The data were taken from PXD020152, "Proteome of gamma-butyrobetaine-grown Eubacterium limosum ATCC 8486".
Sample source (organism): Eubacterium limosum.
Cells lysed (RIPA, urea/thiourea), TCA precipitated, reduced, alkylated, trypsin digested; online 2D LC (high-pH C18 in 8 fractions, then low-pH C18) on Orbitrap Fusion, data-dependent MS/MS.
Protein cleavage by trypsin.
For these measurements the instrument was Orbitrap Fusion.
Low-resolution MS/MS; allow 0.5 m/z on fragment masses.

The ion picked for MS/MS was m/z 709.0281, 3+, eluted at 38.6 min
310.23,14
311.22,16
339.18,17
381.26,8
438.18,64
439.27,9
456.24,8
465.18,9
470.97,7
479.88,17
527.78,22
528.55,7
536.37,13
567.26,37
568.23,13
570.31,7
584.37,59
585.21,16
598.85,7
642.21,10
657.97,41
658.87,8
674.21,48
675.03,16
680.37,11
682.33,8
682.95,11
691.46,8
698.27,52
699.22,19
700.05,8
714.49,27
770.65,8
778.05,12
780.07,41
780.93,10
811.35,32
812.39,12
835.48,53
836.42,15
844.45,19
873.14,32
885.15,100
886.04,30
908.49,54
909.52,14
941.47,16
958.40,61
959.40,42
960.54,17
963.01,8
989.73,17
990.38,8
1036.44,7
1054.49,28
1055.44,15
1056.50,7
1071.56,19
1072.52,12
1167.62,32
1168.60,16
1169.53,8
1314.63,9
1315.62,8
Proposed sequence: EAGVVDAGGQGLIFIMEGAYK (near certain, 99%)
Formula: C95H149N23O30S | Precursor mass error: +3.0 ppm | Bonds covered: 14 of 20 | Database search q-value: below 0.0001
Peak assignments:
310.23,14 (y2)
311.22,16 (?)
339.18,17 (b4-H2O)
381.26,8 (y3)
438.18,64 (y4)
439.27,9 (y4+i)
456.24,8 (b5)
465.18,9 (?)
470.97,7 (?)
479.88,17 (y8(2+))
527.78,22 (b12(2+))
528.55,7 (?)
536.37,13 (y9(2+))
567.26,37 (y5)
568.23,13 (y5+i)
570.31,7 (?)
584.37,59 (b13(2+))
585.21,16 (?)
598.85,7 (?)
642.21,10 (b7)
657.97,41 (b14(2+))
658.87,8 (?)
674.21,48 (?)
675.03,16 (?)
680.37,11 (?)
682.33,8 (b8-NH3)
682.95,11 (?)
691.46,8 (?)
698.27,52 (y6)
699.22,19 (?)
700.05,8 (?)
714.49,27 (b15(2+))
770.65,8 (?)
778.05,12 (y15(2+))
780.07,41 (b16(2+))
780.93,10 (?)
811.35,32 (y7)
812.39,12 (y7+i)
835.48,53 (y16(2+))
836.42,15 (?)
844.45,19 (b17(2+))
873.14,32 (b18(2+))
885.15,100 (y17(2+))
886.04,30 (?)
908.49,54 (b19(2+))
909.52,14 (?)
941.47,16 (b11)
958.40,61 (y8)
959.40,42 (y8+i)
960.54,17 (?)
963.01,8 (y19(2+))
989.73,17 (?)
990.38,8 (?)
1036.44,7 (b12-H2O)
1054.49,28 (b12)
1055.44,15 (b12+i)
1056.50,7 (?)
1071.56,19 (y9)
1072.52,12 (y9+i)
1167.62,32 (b13)
1168.60,16 (b13+i)
1169.53,8 (?)
1314.63,9 (b14)
1315.62,8 (b14+i)